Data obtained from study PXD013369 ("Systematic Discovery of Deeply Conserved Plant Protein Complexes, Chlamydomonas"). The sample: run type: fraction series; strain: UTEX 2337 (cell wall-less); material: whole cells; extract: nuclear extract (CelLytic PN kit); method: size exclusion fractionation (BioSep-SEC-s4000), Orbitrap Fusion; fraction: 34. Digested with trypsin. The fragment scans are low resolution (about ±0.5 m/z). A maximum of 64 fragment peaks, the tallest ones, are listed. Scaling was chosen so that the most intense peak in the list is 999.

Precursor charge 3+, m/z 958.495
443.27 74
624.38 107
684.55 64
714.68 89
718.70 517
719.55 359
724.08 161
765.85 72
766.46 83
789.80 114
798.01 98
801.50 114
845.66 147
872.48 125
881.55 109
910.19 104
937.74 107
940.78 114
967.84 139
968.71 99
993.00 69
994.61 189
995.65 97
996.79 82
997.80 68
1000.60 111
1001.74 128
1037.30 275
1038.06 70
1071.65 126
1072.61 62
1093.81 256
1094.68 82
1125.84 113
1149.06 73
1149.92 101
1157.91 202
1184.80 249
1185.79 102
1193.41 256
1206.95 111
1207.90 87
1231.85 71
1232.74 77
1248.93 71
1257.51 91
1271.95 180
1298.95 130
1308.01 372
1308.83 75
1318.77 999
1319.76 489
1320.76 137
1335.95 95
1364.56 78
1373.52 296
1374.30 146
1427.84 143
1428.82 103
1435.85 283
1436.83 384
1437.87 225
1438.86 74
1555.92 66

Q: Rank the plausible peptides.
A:
* KMTQAQLAQAINEKPQVIQEYEQGK (0.99)

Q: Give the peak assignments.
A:
624.38,y5
881.55,y7
994.61,y8
1318.77,y11
724.08,y12 2+
845.66,y14 2+
937.74,y16 2+
1001.74,y17 2+
1037.30,y18 2+
1157.91,y20 2+
1193.41,y21 2+
1257.51,y22 2+
1308.01,y23 2+
1373.52,y24 2+
801.50,b7
1000.60,b9
1071.65,b10
1184.80,b11
1427.84,b13
714.68,b13 2+
1555.92,b14
940.78,b17 2+
1125.84,b20 2+
1271.95,b22 2+
1335.95,b23 2+
443.27,y4-H2O
872.48,b8 or y23 3+
1093.81,y19 2+ or y9
1298.95,b12 or y23-H2O 2+
995.65,y8 M+1
1072.61,b10 M+1
1185.79,b11 M+1
1319.76,y11 M+1
1428.82,b13 M+1